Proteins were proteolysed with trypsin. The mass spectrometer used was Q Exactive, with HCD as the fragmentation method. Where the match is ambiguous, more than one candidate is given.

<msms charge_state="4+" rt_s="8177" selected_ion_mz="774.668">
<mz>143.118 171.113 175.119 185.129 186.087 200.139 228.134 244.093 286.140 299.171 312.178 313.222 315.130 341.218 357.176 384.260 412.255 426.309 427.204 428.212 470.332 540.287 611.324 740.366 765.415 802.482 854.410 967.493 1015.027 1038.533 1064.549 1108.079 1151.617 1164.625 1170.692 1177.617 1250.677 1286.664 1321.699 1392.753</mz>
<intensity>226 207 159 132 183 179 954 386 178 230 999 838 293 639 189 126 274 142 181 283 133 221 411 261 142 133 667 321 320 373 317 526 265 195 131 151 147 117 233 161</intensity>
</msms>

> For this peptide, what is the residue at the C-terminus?
The residue is arginine (R).

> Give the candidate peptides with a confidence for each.
IGGILANELSVDEAALHAAVIAINEAIDHR, 99%

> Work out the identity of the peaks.
y1 +R 175.12, y2 +H 312.18, y3 +D 427.20, y4 +I 540.29, y5 +A 611.32, y6 +E 740.37, y7 +N 854.41, y8 +I 967.49, y9 +A 1038.53, y10 +I 1151.62, y11 +V 1250.68, y13 +AA 1392.75, y14^2 +H 765.42, y19^2 1015.03, y20^2 +V 1064.55, y21^2 +S 1108.08, y22^2 +L 1164.63, b2 +IG 171.11, b3 +G 228.13, b4 +I 341.22, a2 143.12, a3 200.14, a4 313.22, internal LA 185.13, internal AN 186.09, internal NE 244.09, internal LAN 299.17, internal ANE 315.13, internal NEL 357.18, internal ILAN 412.26, internal LANE 428.21

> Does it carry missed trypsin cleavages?
It has none.

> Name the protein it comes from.
IQ motif containing GTPase activating protein 1 (Iqgap1, A0A8I6AJK7), residues 321 to 350.

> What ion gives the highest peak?
The ion at m/z 312.178 is y2, corresponding to the last 2 residues (HR), charge 1+.

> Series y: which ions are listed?
y1, y2, y3, y4, y5, y6, y7, y8, y9, y10, y11, y13, y14, y19, y20, y21 and y22.